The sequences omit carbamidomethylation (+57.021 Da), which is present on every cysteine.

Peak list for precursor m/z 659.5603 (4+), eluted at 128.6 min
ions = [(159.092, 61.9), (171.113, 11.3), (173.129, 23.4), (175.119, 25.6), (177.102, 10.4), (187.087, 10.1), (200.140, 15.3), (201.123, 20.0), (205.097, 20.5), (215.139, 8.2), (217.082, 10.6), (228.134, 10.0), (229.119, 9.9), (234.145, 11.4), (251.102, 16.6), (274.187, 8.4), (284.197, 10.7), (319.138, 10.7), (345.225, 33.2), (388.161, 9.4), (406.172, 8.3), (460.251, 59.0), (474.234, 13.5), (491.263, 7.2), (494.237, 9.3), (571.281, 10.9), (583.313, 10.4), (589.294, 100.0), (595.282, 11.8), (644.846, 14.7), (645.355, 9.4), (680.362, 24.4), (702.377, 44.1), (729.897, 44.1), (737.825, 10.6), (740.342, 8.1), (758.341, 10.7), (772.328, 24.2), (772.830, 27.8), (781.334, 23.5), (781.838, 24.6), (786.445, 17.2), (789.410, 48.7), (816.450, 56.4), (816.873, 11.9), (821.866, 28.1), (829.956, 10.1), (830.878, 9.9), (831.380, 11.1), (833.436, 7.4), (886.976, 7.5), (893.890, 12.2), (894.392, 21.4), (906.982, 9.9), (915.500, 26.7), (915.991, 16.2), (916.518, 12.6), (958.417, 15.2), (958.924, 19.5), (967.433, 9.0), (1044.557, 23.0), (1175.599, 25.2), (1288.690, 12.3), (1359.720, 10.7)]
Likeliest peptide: NIEHTYPYFHDGSVWSLEDAVR - confident
Mods: none | Theoretical neutral mass: 2634.2139 Da | Precursor error: -0.7 ppm | Bond coverage: 14 of 21 | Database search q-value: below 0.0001 | Protein match: Cytochrome c peroxidase (cpx, O66533) | Species: Aquifex aeolicus
Peak labels: 589.294 [y5], 159.092 [Imm-W], 460.251 [y4], 789.410 [y7], 702.377 [y6], 345.225 [y3], 821.866 [b14-H2O++], 772.830 [b13-NH3++], 175.119 [y1], 781.838 [b13++ M+1], 772.328 [b13-H2O++], 781.334 [b13++], 173.129 [SL-CO internal], 201.123 [SL internal], 958.924 [b16-NH3++], 200.140 [a2], 958.417 [b16-H2O++], 595.282 [b5], 171.113 [AV internal], 831.380 [b14++ M+1], 571.281 [y5-H2O], 758.341 [b6], 737.825 [b12++], 228.134 [b2], 830.878 [b14++], 494.237 [b4], 967.433 [b16++], 274.187 [y2], 740.342 [b6-H2O]

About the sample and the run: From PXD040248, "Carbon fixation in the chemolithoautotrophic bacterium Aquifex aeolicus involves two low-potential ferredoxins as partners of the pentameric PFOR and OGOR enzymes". Sample origin: Aquifex aeolicus. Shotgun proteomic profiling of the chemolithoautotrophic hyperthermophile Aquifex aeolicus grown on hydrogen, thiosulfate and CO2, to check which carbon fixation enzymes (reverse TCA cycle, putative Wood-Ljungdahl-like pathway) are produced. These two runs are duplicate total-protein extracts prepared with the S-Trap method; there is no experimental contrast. Sample details: strain: VF5; material: cells; medium: SME mineral medium with thiosulfate under H2/CO2; time: late exponential phase; extract: total protein extract (5% SDS), S-Trap digestion. The proteins had been digested by trypsin. Peptides were fragmented with HCD and the spectra were recorded on Q Exactive.